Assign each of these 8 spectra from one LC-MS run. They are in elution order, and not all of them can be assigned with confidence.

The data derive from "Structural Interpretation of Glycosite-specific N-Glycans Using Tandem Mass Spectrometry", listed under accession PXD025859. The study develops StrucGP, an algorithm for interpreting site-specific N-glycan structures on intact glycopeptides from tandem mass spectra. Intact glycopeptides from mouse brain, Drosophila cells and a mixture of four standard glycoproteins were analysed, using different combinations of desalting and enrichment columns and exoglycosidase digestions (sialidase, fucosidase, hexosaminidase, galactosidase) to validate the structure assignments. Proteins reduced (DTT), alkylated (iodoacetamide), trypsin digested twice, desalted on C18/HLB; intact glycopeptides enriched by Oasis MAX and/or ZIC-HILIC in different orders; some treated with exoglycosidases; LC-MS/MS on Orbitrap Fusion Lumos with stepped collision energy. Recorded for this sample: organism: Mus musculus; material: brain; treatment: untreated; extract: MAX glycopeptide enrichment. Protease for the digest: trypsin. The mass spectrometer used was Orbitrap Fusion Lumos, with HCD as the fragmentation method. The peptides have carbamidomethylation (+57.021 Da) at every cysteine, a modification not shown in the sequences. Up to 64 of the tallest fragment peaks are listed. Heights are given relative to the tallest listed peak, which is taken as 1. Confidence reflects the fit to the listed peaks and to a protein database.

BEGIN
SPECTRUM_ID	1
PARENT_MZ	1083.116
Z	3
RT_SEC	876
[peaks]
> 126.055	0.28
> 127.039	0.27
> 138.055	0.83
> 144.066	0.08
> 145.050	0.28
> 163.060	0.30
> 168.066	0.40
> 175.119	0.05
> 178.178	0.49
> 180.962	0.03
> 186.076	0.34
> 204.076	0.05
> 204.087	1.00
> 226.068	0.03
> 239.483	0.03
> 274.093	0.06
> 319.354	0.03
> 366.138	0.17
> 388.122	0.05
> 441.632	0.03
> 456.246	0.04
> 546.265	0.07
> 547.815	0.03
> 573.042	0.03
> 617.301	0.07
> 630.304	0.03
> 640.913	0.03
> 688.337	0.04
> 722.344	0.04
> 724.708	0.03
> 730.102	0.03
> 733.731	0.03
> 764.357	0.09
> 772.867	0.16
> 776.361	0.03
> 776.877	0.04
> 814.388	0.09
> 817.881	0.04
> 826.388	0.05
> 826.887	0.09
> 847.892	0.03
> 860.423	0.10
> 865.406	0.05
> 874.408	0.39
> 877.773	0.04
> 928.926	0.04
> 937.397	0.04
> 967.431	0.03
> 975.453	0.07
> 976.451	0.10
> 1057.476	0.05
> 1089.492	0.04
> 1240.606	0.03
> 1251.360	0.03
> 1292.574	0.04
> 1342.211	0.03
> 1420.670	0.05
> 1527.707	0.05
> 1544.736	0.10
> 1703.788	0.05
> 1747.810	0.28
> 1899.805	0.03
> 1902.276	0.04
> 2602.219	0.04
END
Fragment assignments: 175.12 [y1 +R], 546.27 [y5], 617.30 [y6 +A], 688.34 [y7 +A], 860.42 [y9 +TA], 975.45 [y10 +D], 1089.49 [y11 +N], 722.34 [y14²⁺ +PEK], 456.25 [b4], 138.06 [HexNAc fragment oxonium], 144.07 [HexNAc fragment oxonium], 168.07 [HexNAc-2H2O oxonium], 186.08 [HexNAc-H2O oxonium], 204.09 [HexNAc oxonium], 366.14 [HexHexNAc oxonium], 772.87 [Y0²⁺], 874.41 [Y1²⁺], 1544.74 [Y0], 1747.81 [Y1]
Assignment: TPEKNDTAAAGQGER, glycosylated (about 1703 Da of glycan, composition uncertain) [90%]

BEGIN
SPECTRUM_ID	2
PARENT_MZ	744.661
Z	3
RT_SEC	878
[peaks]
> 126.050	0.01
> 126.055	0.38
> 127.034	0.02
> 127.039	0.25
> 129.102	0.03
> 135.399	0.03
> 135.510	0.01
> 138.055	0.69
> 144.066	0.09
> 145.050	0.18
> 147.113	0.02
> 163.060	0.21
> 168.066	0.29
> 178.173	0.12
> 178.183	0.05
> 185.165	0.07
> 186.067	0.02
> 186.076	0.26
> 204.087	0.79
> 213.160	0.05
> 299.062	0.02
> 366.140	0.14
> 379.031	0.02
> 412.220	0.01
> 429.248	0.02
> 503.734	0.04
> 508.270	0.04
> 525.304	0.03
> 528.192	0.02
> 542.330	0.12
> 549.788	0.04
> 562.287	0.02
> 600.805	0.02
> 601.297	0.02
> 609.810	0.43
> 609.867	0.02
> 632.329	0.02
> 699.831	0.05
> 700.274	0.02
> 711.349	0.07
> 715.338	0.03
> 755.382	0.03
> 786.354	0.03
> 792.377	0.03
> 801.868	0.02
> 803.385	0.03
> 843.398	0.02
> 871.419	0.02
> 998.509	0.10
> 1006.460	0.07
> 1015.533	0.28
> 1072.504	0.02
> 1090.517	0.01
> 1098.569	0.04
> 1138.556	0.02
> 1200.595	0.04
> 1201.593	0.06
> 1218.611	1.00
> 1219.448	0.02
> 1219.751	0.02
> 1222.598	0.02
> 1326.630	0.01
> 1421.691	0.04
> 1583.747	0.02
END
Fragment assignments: 147.11 [y1 +K], 803.39 [y6], 213.16 [b2 +VI], 755.38 [b6], 129.10 [y1-H2O], 786.35 [y6-NH3], 601.30 [b5-NH3], 185.17 [a2], 138.06 [HexNAc fragment oxonium], 144.07 [HexNAc fragment oxonium], 168.07 [HexNAc-2H2O oxonium], 186.08 [HexNAc-H2O oxonium], 204.09 [HexNAc oxonium], 366.14 [HexHexNAc oxonium], 508.27 [Y0²⁺], 528.19 [Hex2HexNAc oxonium], 609.81 [Y1²⁺], 711.35 [Y2²⁺], 792.38 [Y3²⁺], 1015.53 [Y0], 1218.61 [Y1], 1421.69 [Y2], 1583.75 [Y3]
Assignment: VIYQNHN(+1216.42)K [90%]

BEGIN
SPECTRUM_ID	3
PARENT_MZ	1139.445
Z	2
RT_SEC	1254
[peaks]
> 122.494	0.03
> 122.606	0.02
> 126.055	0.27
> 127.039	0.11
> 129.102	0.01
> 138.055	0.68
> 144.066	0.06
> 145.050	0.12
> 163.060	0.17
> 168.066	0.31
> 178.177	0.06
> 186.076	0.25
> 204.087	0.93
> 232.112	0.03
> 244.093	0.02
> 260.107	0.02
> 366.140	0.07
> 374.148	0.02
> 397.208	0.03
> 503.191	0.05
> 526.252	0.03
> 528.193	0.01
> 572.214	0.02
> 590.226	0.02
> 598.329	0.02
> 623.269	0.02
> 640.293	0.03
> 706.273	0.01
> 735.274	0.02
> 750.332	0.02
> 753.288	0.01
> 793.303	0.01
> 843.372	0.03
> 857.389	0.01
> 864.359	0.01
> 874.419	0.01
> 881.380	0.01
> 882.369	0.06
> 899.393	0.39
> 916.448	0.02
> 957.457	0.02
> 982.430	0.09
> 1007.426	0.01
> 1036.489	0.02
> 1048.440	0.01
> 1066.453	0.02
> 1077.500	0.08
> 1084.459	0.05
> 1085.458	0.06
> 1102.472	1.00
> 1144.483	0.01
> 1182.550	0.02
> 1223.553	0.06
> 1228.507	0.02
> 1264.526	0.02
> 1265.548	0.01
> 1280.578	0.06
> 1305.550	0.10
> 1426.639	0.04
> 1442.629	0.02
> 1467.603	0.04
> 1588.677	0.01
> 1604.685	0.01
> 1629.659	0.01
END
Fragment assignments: 397.21 [y3 +SYK], 526.25 [y4 +E], 640.29 [y5 +N], 260.11 [b2 +CV], 374.15 [b3 +N], 503.19 [b4 +E], 590.23 [b5 +S], 753.29 [b6 +Y], 129.10 [y1-H2O], 623.27 [y5-NH3], 572.21 [b5-H2O], 735.27 [b6-H2O], 232.11 [a2], 138.06 [HexNAc fragment oxonium], 144.07 [HexNAc fragment oxonium], 168.07 [HexNAc-2H2O oxonium], 186.08 [HexNAc-H2O oxonium], 204.09 [HexNAc oxonium], 366.14 [HexHexNAc oxonium], 528.19 [Hex2HexNAc oxonium], 899.39 [Y0], 1102.47 [Y1], 1305.55 [Y2], 1467.60 [Y3], 1629.66 [Y4], 244.09 [int. NE]
Assignment: CVN(+1378.48)ESYK [90%]

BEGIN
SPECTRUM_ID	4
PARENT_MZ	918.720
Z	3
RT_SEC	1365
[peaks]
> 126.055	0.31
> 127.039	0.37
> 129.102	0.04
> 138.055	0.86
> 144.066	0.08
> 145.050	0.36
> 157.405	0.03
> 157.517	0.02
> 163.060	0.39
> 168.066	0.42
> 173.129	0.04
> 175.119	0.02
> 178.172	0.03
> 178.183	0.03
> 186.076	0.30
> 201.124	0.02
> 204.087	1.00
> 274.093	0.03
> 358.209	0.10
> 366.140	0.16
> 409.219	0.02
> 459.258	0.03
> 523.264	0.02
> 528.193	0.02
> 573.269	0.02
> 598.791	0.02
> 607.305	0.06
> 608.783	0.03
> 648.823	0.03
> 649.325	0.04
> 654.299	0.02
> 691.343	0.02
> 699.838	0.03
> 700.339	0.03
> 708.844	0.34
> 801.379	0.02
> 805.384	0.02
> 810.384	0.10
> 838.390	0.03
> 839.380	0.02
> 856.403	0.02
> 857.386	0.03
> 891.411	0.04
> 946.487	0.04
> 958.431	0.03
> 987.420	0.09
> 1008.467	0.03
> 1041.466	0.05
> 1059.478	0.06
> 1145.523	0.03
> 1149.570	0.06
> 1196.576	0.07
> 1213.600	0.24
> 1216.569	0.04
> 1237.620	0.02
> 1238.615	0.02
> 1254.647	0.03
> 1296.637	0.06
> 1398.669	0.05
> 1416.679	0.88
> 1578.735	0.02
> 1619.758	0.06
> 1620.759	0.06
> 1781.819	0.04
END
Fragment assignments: 358.21 [y3 +PNK], 459.26 [y4 +T], 691.34 [y6 +MT], 805.38 [y7 +N], 201.12 [b2 +SI], 409.22 [b4 +AH], 523.26 [b5 +N], 654.30 [b6 +M], 856.40 [b8 +TT], 129.10 [y1-H2O], 838.39 [b8-H2O], 839.38 [b8-NH3], 173.13 [a2], 138.06 [HexNAc fragment oxonium], 144.07 [HexNAc fragment oxonium], 168.07 [HexNAc-2H2O oxonium], 186.08 [HexNAc-H2O oxonium], 204.09 [HexNAc oxonium], 366.14 [HexHexNAc oxonium], 528.19 [Hex2HexNAc oxonium], 607.31 [Y0²⁺], 708.84 [Y1²⁺], 810.38 [Y2²⁺], 891.41 [Y3²⁺], 1213.60 [Y0], 1416.68 [Y1], 1619.76 [Y2], 1781.82 [Y3], 1620.76 [Y2 M+1]
Assignment: SIAHN(+1540.53)MTTPNK [90%]

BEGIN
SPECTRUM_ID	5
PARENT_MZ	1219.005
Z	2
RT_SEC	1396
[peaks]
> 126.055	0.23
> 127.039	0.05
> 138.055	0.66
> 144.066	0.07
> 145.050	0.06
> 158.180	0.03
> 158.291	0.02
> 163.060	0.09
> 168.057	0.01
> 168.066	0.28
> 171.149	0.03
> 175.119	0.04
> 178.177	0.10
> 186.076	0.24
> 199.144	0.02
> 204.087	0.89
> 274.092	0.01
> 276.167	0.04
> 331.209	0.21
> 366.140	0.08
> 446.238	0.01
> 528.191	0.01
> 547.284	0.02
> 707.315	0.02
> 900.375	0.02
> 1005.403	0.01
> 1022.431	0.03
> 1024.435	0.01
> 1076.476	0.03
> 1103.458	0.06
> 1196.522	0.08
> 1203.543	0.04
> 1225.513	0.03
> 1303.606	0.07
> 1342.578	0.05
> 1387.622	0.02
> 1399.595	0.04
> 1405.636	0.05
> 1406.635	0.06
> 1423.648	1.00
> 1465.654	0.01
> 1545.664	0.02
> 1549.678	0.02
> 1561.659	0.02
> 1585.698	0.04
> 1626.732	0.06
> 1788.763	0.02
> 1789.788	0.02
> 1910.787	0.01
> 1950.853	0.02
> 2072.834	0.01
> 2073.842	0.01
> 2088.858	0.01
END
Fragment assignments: 175.12 [y1 +R], 331.21 [y3 +GV], 446.24 [y4 +D], 547.28 [y5 +T], 707.32 [y6 +C], 1022.43 [y9 +SNN], 199.14 [b2 +VV], 1005.40 [y9-NH3], 171.15 [a2], 138.06 [HexNAc fragment oxonium], 144.07 [HexNAc fragment oxonium], 168.07 [HexNAc-2H2O oxonium], 186.08 [HexNAc-H2O oxonium], 204.09 [HexNAc oxonium], 366.14 [HexHexNAc oxonium], 528.19 [Hex2HexNAc oxonium], 1423.65 [Y1], 1626.73 [Y2], 1950.85 [Y4]
Assignment: VVSNNCTDGVR, carrying an N-glycan of composition HexNAc2Hex5 (+1216.423 Da) at an undetermined site [90%]

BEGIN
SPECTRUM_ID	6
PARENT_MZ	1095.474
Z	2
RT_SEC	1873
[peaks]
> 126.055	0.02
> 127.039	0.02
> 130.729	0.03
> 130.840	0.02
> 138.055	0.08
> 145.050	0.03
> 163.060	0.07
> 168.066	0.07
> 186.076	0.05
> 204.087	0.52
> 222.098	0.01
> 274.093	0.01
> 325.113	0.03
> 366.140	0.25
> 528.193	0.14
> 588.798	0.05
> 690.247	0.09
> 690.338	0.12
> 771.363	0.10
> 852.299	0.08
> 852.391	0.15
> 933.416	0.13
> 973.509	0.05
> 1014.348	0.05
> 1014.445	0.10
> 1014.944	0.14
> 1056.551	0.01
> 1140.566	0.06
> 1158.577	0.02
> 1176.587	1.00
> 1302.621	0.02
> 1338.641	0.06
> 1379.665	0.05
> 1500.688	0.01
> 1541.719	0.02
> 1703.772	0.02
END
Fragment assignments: -
Assignment: not identified

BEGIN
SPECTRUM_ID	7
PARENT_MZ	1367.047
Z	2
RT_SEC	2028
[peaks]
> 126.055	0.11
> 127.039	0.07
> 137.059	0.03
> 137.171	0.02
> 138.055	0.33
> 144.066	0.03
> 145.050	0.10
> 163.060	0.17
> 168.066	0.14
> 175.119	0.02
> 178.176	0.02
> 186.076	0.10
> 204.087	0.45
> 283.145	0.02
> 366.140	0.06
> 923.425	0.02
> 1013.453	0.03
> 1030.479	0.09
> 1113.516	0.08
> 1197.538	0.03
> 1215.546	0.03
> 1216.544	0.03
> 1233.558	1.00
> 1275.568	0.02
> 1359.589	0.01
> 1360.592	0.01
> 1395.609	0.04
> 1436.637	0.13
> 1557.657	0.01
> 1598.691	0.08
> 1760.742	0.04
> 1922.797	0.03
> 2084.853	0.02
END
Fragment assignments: -
Assignment: no confident match

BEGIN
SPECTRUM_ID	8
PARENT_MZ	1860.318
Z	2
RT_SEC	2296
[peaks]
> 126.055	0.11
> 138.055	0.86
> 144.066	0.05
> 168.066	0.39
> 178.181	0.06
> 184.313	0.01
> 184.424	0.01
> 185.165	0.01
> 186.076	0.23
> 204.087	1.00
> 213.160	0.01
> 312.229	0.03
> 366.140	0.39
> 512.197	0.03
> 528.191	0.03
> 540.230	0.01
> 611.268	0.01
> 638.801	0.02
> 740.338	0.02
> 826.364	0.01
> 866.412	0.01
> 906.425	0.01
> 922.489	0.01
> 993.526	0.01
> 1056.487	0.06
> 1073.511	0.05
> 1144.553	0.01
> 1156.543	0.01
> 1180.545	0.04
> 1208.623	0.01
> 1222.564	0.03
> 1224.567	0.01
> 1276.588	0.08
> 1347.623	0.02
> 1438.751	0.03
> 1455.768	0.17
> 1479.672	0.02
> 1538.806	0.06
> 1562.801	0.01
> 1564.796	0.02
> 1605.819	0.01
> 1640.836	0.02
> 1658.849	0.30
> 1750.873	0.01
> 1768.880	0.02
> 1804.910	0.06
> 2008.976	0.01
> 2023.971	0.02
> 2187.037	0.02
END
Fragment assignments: 1073.51 [y10], 1144.55 [y11 +A], 213.16 [b2 +VL], 312.23 [b3 +V], 922.49 [b9], 993.53 [b10 +A], 1208.62 [b12 +NT], 1056.49 [y10-NH3], 185.17 [a2], 138.06 [HexNAc fragment oxonium], 144.07 [HexNAc fragment oxonium], 168.07 [HexNAc-2H2O oxonium], 186.08 [HexNAc-H2O oxonium], 204.09 [HexNAc oxonium], 366.14 [HexHexNAc oxonium], 512.20 [HexHexNAcFuc oxonium], 528.19 [Hex2HexNAc oxonium], 1455.77 [Y0], 1658.85 [Y1], 1804.91 [Y1+Fuc], 2023.97 [Y3], 540.23 [int. PPSEE], 611.27 [int. PPSEEA]
Assignment: VLVAPPSEEANTTK with an N-glycan of about 2264 Da, composition not settled [90%]